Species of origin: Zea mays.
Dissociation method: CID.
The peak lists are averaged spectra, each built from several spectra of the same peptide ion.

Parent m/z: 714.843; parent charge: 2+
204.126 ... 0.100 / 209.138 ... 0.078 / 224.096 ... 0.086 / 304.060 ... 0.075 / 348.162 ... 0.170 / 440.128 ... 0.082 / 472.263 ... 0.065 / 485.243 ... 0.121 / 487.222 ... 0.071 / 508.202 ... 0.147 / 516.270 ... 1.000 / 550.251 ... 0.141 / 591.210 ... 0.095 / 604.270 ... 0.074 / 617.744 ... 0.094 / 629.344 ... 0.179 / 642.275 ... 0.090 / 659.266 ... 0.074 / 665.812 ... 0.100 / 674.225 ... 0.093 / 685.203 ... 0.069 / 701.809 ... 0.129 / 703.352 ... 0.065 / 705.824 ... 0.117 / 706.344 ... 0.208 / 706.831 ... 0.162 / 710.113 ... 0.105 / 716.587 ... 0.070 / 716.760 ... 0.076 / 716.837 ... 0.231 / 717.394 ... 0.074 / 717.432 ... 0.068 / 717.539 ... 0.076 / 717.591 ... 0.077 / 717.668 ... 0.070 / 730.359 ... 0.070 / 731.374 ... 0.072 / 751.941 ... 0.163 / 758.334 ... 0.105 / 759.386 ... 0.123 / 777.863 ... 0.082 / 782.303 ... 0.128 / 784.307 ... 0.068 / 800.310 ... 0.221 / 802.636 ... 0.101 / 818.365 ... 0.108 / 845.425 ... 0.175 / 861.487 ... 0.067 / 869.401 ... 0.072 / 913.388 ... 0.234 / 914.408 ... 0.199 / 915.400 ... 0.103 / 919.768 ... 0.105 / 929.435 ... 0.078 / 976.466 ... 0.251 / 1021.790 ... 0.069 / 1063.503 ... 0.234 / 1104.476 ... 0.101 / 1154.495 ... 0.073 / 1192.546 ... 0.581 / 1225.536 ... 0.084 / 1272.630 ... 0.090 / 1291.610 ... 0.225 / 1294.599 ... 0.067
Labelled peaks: 204.13: y2 +GK; 516.27: y6; 629.34: y7 +L; 845.43: y9 +SE; 976.47: y10 +M; 1063.50: y11 +S; 1192.55: y12 +E; 1291.61: y13 +V; 800.31: b7; 913.39: b8 +L; 1154.50: b11 +PSG; 1225.54: b12 +A; 348.16: b3-H2O; 782.30: b7-H2O; 604.27: b12-H2O++; 209.14: a2; 705.82: precursor-H2O++
Assignment: HVESMSELPSGAGK
Reliability: very strong
Modifications: none
Formula: C59H97N17O22S
Theoretical neutral mass: 1427.6715 Da
Bond coverage: 9 of 13